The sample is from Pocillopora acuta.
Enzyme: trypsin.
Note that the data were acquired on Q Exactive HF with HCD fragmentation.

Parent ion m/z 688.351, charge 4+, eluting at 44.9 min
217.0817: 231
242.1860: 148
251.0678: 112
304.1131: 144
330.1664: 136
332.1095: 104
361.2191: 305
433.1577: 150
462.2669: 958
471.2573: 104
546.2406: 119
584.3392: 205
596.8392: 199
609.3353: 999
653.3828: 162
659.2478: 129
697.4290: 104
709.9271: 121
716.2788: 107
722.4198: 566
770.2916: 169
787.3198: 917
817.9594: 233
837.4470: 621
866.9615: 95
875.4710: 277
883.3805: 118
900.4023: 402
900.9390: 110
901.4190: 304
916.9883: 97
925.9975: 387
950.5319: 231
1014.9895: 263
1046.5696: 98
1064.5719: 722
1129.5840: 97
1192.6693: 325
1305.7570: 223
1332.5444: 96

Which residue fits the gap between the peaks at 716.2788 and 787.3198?
Taking the difference yields 71.0410, in agreement with alanine (A), residue mass 71.0371.

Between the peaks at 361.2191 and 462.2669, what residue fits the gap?
With a residue mass of 101.0477, threonine (T) matches the gap of 101.0478.

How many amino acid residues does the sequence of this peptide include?
It has 25 residues.

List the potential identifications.
1. ADDNKDGAITDSEILKNIDLFTSVR, probability 99%

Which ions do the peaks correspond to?
y3 at 361.2191; y4 at 462.2669; y5 at 609.3353; y6 at 722.4198; y7 at 837.4470; y8 at 950.5319; y9 at 1064.5719; y10 at 1192.6693; y10²⁺ at 596.8392; y11 at 1305.7570; y11²⁺ at 653.3828; y12²⁺ at 709.9271; y14²⁺ at 817.9594; y15²⁺ at 875.4710; y16²⁺ at 925.9975; y19²⁺ at 1046.5696; b7 at 716.2788; b8 at 787.3198; b9 at 900.4023; b13 at 1332.5444; b17²⁺ at 900.9390; b19²⁺ at 1014.9895; y15-NH3²⁺ at 866.9615; y16-H2O²⁺ at 916.9883; b8-NH3 at 770.2916; b9-NH3 at 883.3805; TD internal at 217.0817; LK internal at 242.1860; TDS internal at 304.1131; ITD internal at 330.1664; DSE internal at 332.1095; TDSE internal at 433.1577; KNID internal at 471.2573

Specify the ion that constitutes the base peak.
m/z 609.3353 is due to y5, that is, the last 5 residues (FTSVR), charge 1+.

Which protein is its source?
EF-hand domain-containing protein (pdam_00000855, A0A3M6TVF5, Pocillopora damicornis), residues 232 to 256; number of other genes with the same peptide: 1.